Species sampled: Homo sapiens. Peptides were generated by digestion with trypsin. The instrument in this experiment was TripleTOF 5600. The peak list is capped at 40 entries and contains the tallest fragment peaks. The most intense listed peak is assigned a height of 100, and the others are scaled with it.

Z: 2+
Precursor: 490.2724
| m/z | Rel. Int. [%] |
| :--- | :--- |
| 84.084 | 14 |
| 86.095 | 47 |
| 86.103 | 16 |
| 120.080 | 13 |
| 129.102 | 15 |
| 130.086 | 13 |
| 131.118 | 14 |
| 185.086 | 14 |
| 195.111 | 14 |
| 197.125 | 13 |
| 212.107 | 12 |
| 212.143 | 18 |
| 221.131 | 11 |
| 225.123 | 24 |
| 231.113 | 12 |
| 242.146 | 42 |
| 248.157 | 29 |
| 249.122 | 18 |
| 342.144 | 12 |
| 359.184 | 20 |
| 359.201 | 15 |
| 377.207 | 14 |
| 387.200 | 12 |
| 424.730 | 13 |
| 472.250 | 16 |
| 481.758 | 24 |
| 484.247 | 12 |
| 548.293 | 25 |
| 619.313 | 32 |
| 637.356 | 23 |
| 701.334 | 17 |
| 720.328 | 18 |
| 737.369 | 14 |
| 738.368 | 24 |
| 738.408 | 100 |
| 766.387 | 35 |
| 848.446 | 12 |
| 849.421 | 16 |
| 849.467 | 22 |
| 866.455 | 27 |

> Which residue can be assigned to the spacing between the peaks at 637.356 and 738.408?
A difference of 101.052 is observed; it matches threonine (T), residue mass 101.048.

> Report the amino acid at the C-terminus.
Lysine, symbol K.

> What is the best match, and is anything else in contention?
LQTFLETK
Match probability: 0.99

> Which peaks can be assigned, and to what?
mz,ion
86.095,L/I immonium
120.080,F immonium
129.102,y1-H2O
130.086,y1-NH3
225.123,b2-NH3
231.113,TF-H2O internal
242.146,b2
248.157,y2
249.122,TF internal
377.207,y3
424.730,y7-H2O^2
472.250,b4-H2O
481.758,parent-NH3^2
637.356,y5
738.408,y6
848.446,y7-H2O
849.421,y7-NH3
866.455,y7